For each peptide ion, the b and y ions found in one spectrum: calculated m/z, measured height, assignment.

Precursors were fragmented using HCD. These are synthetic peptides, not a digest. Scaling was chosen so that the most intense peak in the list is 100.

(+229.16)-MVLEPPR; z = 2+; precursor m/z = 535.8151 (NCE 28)
(369.224,100) [y3],
(702.406,68) [b4],
(175.119,14) [y1],
(573.363,12) [b3],
(361.211,11) [b1],
(460.279,10) [b2],
(710.420,5) [y6],
(611.351,4) [y5],
(498.267,2) [y4],
(799.459,2) [b5],
(272.172,1) [y2]

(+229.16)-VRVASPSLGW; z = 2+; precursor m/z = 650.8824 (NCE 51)
(205.097,100) [y1],
(329.239,71) [b1],
(262.119,57) [y2],
(485.340,40) [b2],
(742.477,19) [b5],
(371.742,15) [b5^2],
(584.408,12) [b3],
(420.269,9) [b6^2],
(463.785,9) [b7^2],
(655.445,9) [b4],
(926.562,4) [b7]

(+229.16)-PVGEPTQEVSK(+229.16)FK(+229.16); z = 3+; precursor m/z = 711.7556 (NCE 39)
(612.355,100) [b4],
(761.456,72) [y9^2],
(376.276,51) [y1],
(426.291,39) [b2],
(523.344,34) [y2],
(854.488,28) [y11^2],
(967.634,28) [y4],
(483.313,24) [b3],
(484.321,22) [y4^2],
(533.855,18) [y5^2],
(598.376,13) [y6^2],
(662.405,12) [y7^2],
(1067.557,12) [b8],
(712.929,10) [y8^2],
(440.805,9) [y3^2],
(938.514,9) [b7],
(1066.703,9) [y5],
(1195.745,9) [y6],
(880.602,8) [y3],
(1521.904,8) [y9],
(709.408,7) [b5],
(805.961,7) [b11^2],
(879.496,7) [b12^2],
(1166.625,7) [b9],
(904.022,5) [y12^2]